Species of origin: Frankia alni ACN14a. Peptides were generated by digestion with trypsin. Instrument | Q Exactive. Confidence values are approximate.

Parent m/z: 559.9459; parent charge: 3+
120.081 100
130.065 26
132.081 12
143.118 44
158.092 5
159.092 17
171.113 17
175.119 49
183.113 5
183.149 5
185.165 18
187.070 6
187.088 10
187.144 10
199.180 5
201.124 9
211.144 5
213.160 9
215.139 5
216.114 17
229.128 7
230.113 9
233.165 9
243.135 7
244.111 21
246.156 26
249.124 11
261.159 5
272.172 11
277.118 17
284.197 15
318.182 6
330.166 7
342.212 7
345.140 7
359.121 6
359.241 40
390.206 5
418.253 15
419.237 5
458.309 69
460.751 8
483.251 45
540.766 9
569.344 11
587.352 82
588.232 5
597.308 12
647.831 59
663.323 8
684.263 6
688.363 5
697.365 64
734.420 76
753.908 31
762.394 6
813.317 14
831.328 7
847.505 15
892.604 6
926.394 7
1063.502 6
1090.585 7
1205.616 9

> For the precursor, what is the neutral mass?
That works out to 1676.816 Da: (m/z − 1.00728) × 3.

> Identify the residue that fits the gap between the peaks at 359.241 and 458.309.
A gap of 99.068 fits valine (V), residue mass 99.068.

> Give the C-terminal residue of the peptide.
The residue is arginine (R).

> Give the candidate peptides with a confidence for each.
{"GWTQDGGELFEVLAR": 0.99}

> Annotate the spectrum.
{"immonium F": 120.081, "y1-NH3": 158.092, "immonium W": 159.092, "y1": 175.119, "VL-CO internal": 185.165, "GE internal": 187.070, "VL internal": 213.160, "EL-CO internal": 215.139, "a2": 216.114, "y2-NH3": 229.128, "TQ internal": 230.113, "LF-CO internal": 233.165, "EL internal": 243.135, "b2": 244.111, "y2": 246.156, "FE-CO internal": 249.124, "LF internal": 261.159, "FE internal": 277.118, "VLA internal": 284.197, "y3-NH3": 342.212, "TQD internal": 345.140, "DGGE internal": 359.121, "y3": 359.241, "ELF internal": 390.206, "y4": 458.309, "y5-H2O": 569.344, "y5": 587.352, "y6": 734.420, "b8-H2O": 813.317, "b8": 831.328, "y7": 847.505, "b9-H2O": 926.394, "y10": 1090.585, "y11": 1205.616}

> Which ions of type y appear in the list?
y1, y2, y3, y4, y5, y6, y7, y10 and y11.

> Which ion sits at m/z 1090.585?
Ion: y10. m/z: 1090.585. Corresponds to the last 10 residues (GGELFEVLAR), charge 1+.

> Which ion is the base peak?
Ion: immonium F. m/z: 120.081. Corresponds to the immonium ion of phenylalanine.